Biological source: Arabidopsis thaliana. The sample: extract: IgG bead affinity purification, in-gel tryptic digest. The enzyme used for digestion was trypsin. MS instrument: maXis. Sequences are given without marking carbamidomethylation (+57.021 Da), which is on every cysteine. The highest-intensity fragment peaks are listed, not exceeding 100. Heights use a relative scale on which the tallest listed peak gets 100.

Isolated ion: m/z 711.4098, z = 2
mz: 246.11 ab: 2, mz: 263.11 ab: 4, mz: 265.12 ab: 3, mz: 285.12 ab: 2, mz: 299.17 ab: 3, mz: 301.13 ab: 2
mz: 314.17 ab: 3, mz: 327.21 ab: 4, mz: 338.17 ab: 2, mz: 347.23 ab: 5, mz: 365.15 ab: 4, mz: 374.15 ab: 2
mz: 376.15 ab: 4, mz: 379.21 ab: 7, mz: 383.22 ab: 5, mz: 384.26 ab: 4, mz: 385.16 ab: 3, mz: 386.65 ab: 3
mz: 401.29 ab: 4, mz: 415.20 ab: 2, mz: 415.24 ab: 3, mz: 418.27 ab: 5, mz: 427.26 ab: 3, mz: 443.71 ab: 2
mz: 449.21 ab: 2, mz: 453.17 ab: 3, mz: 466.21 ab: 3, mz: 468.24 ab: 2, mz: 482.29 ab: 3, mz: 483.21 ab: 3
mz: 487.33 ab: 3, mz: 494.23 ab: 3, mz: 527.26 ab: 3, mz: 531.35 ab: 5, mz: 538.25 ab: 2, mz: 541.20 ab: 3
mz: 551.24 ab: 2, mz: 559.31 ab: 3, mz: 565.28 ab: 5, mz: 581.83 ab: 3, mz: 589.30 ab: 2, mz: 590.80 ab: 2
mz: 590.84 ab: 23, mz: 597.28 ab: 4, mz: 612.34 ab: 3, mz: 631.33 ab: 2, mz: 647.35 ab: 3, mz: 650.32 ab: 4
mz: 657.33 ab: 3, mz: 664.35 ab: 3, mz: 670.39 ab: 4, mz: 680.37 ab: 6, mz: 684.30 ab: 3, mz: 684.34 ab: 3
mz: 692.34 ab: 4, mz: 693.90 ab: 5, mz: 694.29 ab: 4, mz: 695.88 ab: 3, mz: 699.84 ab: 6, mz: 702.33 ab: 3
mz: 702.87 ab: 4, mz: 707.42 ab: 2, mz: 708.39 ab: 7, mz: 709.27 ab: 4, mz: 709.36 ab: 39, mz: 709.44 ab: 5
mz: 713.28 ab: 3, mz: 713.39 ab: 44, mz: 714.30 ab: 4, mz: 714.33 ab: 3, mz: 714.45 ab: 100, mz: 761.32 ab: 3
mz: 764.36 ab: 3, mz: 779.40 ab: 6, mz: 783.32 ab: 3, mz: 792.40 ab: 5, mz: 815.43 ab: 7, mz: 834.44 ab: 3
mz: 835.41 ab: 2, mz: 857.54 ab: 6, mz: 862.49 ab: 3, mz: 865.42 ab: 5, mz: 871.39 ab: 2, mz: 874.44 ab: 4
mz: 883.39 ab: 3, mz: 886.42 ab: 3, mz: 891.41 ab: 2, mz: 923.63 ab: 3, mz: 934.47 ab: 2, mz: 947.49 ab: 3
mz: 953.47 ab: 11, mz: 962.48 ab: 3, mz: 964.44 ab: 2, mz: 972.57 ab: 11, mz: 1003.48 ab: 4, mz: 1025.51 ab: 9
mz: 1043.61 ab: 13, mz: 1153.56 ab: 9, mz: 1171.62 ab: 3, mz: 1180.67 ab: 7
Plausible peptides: {"LQHAN(deam)GAVVLATVK": 0.99}
PTMs: deamidation on N5 | Mass error: +0.9 ppm | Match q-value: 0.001 | Order taken from the database: L1-Q2, G6-V8, T12-K14
Labelled peaks:
338.17 → b7-H2O 2+
347.23 → y3
379.21 → b3
418.27 → y4
531.35 → y5
565.28 → b5
581.83 → y12-H2O 2+
590.84 → y12 2+
792.40 → b8
857.54 → y9
874.44 → b9-NH3
972.57 → y10
1043.61 → y11
1180.67 → y12